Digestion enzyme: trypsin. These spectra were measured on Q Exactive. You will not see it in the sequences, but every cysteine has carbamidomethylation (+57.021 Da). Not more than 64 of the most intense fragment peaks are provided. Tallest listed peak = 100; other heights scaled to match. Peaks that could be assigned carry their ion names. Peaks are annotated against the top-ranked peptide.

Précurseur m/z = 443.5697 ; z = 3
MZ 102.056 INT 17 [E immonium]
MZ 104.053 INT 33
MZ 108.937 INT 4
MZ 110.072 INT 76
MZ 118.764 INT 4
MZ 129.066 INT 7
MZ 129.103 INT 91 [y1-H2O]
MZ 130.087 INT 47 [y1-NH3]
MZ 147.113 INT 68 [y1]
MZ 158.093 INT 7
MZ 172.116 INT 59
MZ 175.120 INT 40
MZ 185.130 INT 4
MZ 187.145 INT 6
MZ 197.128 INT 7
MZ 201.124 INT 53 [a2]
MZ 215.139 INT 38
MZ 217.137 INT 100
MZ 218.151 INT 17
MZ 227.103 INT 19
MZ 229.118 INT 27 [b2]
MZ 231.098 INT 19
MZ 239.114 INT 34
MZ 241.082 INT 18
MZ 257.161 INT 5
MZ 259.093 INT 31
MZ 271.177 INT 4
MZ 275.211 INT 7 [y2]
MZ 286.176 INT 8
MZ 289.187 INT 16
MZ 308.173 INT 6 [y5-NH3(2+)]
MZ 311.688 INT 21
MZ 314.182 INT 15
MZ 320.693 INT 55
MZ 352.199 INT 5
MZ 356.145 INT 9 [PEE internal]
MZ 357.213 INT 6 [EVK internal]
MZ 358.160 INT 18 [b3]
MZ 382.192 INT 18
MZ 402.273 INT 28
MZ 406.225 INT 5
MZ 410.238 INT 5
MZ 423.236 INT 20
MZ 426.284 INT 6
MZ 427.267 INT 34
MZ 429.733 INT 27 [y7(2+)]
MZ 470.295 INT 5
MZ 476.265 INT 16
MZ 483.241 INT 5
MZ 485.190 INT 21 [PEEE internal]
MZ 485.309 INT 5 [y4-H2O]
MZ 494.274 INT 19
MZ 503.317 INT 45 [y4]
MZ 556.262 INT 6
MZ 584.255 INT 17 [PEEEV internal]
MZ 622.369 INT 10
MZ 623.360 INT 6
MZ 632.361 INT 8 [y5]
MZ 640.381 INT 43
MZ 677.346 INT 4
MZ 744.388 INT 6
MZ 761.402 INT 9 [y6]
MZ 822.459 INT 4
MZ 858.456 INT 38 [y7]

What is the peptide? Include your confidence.
VEELPEEEVKK 99%

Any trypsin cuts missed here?
The number of missed sites is 1: after K10.

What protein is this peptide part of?
Nascent polypeptide-associated complex subunit alpha (npc-1, Q7SI17), residues 6 to 16.

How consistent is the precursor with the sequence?
Against the calculated m/z of 443.5696, the error is +0.1 ppm.

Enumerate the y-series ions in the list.
y1, y2, y4, y5, y6 and y7.